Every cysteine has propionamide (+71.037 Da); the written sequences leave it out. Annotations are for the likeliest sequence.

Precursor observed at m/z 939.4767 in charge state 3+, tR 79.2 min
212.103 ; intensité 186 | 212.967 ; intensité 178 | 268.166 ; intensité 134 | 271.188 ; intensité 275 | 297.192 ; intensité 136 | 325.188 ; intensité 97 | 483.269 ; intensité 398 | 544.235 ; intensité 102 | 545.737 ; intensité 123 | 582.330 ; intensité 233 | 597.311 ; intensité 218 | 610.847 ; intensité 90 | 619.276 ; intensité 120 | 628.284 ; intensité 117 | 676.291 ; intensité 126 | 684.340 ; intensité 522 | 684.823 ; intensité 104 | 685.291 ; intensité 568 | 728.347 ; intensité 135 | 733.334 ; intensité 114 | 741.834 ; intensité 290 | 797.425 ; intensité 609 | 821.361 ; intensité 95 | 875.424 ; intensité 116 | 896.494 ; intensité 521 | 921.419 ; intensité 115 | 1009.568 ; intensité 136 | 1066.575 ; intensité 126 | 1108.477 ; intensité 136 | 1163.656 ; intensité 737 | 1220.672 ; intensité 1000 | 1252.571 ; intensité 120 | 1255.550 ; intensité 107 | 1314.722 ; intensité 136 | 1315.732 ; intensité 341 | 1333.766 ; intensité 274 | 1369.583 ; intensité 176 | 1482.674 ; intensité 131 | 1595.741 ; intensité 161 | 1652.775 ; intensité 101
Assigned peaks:
- b7, 821.361
- b10 +DAT, 1108.477
- b11 +F, 1255.550
- b11^2, 628.284
- b12 +N, 1369.583
- b12^2, 685.291
- b13 +I, 1482.674
- b13^2, 741.834
- b14 +I, 1595.741
- b15 +G, 1652.775
- b16^2 +P, 875.424
- y17-H2O^2, 896.494
- b10-H2O^2, 545.737
- b11-H2O^2, 619.276
- b12-H2O^2, 676.291
- b13-NH3^2, 733.334
- GPG internal, 212.103
- IGP internal, 268.166
- IGPG internal, 325.188
Possible sequences:
#1 DPNPM[+15.9949]HIDATFNIIGPGLVLSNPDRP | 65%

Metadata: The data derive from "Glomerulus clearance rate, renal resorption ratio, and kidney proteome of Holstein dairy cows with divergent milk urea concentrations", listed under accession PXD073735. Sample species: Bos taurus. Sample conditions: strain: German Holstein; material: kidney cortex and medulla; medium: total mixed ration, 15% crude protein. Protease: trypsin. What were the spectra measured on? Q Exactive HF.